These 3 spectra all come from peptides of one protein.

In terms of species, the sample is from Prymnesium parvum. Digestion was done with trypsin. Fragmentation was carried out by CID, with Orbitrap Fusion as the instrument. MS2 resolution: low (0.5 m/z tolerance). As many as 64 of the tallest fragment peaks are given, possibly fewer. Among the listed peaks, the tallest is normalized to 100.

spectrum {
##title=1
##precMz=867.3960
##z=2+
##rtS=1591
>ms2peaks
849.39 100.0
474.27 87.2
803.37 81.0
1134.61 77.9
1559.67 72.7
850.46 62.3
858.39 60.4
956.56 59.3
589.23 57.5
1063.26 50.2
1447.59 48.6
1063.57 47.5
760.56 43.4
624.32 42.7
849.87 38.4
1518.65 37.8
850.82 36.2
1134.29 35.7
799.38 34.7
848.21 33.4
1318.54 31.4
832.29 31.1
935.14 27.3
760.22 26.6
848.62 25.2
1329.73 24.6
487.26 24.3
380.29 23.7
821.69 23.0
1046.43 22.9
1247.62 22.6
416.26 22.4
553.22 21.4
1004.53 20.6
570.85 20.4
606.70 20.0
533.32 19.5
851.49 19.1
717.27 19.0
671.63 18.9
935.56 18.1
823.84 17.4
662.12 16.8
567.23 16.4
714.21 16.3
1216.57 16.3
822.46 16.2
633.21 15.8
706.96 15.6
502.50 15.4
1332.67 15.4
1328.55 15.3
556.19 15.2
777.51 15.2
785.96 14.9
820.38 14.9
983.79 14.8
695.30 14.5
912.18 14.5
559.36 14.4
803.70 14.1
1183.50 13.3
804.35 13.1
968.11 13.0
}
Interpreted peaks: y5 at 662.12; y7 +GE at 848.21; y8 +S at 935.14; y9 +Q at 1063.26; y10 +A at 1134.61; y11 +L at 1247.62; y11 2+ at 624.32; y12 +A at 1318.54; y13 +E at 1447.59; y14 +A at 1518.65; y15 2+ +K at 823.84; b4 at 416.26; b5 +A at 487.26; b8 +LAQ at 799.38; b13 at 1329.73; b15 +DD at 1559.67; y9-NH3 at 1046.43; b12-NH3 at 1183.50; precursor-H2O 2+ at 858.39
Sequence: SKAEALAQSGEQEDDR
Match confidence: 0.99

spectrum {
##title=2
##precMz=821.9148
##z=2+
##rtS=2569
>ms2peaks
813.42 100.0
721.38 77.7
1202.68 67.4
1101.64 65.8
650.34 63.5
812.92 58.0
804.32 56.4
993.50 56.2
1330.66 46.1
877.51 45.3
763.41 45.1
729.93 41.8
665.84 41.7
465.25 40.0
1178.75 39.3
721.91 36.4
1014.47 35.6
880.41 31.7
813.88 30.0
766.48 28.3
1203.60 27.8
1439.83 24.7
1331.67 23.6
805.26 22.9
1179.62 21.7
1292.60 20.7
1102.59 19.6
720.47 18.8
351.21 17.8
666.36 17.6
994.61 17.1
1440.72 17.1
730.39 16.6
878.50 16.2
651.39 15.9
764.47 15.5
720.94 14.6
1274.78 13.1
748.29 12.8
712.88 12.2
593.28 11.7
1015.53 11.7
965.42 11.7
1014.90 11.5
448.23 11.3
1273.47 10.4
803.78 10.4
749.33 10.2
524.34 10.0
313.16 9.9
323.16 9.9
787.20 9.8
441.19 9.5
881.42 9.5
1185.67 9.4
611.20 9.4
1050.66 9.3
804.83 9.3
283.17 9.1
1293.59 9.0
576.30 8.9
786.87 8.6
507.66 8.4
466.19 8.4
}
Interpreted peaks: y3 +FGK at 351.21; y4 +N at 465.25; y5 +Q at 593.28; y6 +G at 650.34; y7 +L at 763.41; y8 +N at 877.51; y9 +H at 1014.47; y10 +S at 1101.64; y11 +T at 1202.68; y13 +GA at 1330.66; y13 2+ at 665.84; y14 2+ +Q at 729.93; b3 +AIQ at 313.16; b5 +GA at 441.19; b8 +TSH at 766.48; b9 +N at 880.41; b10 +L at 993.50; b11 +G at 1050.66; b12 +Q at 1178.75; b13 +N at 1292.60; b14 +F at 1439.83; b14 2+ at 720.47; y4-NH3 at 448.23; y5-NH3 at 576.30; b6-H2O at 524.34; b8-H2O at 748.29; precursor-H2O 2+ at 812.92; y4 isotope at 466.19; y6 isotope at 651.39; y7 isotope at 764.47; y8 isotope at 878.50; b9 isotope at 881.42; b10 isotope at 994.61; y10 isotope at 1102.59; b12 isotope at 1179.62; y11 isotope at 1203.60; b13 isotope at 1293.59; y13 isotope at 1331.67
Sequence: AIQGATSHNLGQNFGK
Match confidence: 0.99

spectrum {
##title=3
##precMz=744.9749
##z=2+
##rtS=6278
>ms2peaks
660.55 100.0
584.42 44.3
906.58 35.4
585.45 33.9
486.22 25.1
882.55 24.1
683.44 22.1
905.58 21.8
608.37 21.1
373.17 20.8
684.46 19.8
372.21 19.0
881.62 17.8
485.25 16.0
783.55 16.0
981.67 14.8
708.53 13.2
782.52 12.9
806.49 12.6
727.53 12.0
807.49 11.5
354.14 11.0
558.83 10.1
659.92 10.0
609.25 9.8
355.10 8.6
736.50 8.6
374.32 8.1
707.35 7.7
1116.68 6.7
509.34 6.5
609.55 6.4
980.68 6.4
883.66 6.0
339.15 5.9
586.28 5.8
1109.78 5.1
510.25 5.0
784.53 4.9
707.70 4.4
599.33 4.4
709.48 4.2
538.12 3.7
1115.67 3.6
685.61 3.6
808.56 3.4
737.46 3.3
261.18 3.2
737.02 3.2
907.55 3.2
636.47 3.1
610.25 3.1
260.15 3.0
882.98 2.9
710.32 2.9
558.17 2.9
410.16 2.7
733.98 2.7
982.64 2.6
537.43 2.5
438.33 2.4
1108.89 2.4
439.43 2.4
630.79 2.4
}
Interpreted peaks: y2 +LK at 260.15; y5 +PIN at 584.42; y6 +V at 683.44; y7 +V at 782.52; y8 +V at 881.62; y9 +V at 980.68; y12 2+ +PLQ at 659.92; b5 at 509.34; b6 +V at 608.37; b7 +V at 707.35; b8 +V at 806.49; b9 +V at 905.58; b11 +PI at 1115.67; b6 isotope at 609.25
Sequence: VAPLQVVVVPINLK
Match confidence: 0.99

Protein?
proline--tRNA ligase (AB1Y20_000648, A0AB34K5F4).

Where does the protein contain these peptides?
AIQGATSHNLGQNFGK (429-444), VAPLQVVVVPINLK (517-530), SKAEALAQSGEQEDDR (675-690).

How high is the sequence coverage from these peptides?
Out of 731 residues, 46; that is 6%.